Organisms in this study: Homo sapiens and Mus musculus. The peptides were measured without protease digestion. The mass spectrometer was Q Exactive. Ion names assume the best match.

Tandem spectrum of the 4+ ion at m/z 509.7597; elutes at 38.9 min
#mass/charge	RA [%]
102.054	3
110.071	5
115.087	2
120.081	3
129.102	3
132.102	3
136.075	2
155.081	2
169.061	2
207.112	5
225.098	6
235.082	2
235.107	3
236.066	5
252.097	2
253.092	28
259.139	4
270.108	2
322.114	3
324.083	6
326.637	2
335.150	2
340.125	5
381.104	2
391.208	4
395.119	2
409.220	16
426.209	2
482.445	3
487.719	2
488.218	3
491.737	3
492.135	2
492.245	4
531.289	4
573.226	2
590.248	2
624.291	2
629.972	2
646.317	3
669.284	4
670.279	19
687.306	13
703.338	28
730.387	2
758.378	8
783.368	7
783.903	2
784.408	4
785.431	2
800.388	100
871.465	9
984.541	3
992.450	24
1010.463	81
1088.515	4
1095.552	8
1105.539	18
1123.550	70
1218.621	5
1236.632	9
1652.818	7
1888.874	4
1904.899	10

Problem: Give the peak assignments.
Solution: 132.102 y1+ +L, 531.289 y4+ +REN, 646.317 y5+ +D, 703.338 y6+ +G, 800.388 y7+ +P, 253.092 b2+ +DH, 340.125 b3+ +S, 1010.463 b9+, 1123.550 b10+ +L, 1236.632 b11+ +L, 1904.899 b17+, 783.368 y7-NH3+, 235.082 b2-H2O+, 322.114 b3-H2O+, 992.450 b9-H2O+, 1105.539 b10-H2O+, 1218.621 b11-H2O+, 225.098 a2+, 1095.552 a10+, 155.081 internal PG, 270.108 internal PGD, 426.209 internal PGDR, 102.054 immonium E, 110.071 immonium H

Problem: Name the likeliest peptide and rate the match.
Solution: DHSGVQRTELLPGDRENL
Certainty: 99%

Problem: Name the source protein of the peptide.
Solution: Insulin-like growth factor-binding protein 7 (Igfbp7, Q61581, Mus musculus), residues 198 to 215.

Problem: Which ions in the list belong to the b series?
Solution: b2, b3, b9, b10, b11 and b17.

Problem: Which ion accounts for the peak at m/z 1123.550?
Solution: The peak at m/z 1123.550 belongs to b10+, i.e. the first 10 residues (DHSGVQRTEL), charge 1+.